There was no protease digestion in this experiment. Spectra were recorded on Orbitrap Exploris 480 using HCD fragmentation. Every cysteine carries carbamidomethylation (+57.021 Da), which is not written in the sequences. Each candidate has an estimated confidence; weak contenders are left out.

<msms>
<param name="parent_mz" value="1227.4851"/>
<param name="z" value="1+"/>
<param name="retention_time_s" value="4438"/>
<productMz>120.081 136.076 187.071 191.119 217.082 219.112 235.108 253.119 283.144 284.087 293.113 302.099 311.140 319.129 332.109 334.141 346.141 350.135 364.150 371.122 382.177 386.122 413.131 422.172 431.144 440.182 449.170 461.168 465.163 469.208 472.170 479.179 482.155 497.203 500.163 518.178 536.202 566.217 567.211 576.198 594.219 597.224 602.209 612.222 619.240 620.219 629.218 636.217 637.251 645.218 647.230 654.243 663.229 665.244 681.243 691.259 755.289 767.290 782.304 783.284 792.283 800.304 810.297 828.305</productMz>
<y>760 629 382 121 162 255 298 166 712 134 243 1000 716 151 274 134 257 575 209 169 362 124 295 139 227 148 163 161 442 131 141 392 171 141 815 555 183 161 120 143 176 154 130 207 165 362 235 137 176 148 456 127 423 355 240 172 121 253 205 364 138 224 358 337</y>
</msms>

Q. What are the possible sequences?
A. FSEDGEYFAY (99%)

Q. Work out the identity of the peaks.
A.
- 302.099: int(EDG)
- 120.081: imm. F
- 136.076: imm. Y
- 350.135: int(GEY)
- 647.230: b6-H2O
- 465.163: int(DGEY)
- 479.179: b4
- 382.177: y3-H2O
- 810.297: b7-H2O
- 665.244: b6
- 828.305: b7
- 235.108: b2
- 332.109: int(SED)
- 431.144: int(EDGE)
- 364.150: b3
- 536.202: b5
- 637.251: a6
- 253.119: y2
- 440.182: int(EYF)
- 497.203: int(GEYF)
- 422.172: int(EYF-H2O)
- 284.087: int(EDG-H2O)

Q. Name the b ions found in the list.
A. b2, b3, b4, b5, b6 and b7.

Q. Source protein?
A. Prolyl endopeptidase (PREP, P48147), residues 132 to 141.